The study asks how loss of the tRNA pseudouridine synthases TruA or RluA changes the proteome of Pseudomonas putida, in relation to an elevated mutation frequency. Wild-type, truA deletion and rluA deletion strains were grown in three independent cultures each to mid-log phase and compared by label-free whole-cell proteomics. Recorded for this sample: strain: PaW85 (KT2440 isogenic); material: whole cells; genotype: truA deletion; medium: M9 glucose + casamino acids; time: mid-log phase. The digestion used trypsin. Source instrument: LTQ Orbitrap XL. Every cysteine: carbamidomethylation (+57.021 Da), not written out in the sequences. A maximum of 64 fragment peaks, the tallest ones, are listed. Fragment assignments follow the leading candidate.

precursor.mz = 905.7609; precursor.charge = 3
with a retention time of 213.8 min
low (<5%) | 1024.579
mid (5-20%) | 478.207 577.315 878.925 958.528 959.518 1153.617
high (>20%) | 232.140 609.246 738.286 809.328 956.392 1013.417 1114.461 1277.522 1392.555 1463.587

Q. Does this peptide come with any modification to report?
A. No reportable modification.

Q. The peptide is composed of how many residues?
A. Number of residues: 25.

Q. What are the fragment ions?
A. 232.14: y(2), 478.21: y(4), 609.25: y(5), 738.29: y(6), 809.33: y(7), 956.39: y(8), 1013.42: y(9), 1114.46: y(10), 1277.52: y(11), 1392.56: y(12), 1463.59: y(13), 1024.58: b(10), 1153.62: b(11), 577.32: b(11) 2+

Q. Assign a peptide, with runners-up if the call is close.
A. LLKDNGVNAVEVADYTGFAEMMDGR
Certainty: high

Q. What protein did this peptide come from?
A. Bifunctional purine biosynthesis protein PurH (purH, Q88DK3), residues 46 to 70.

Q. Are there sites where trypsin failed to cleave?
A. 1, C-terminal to K3.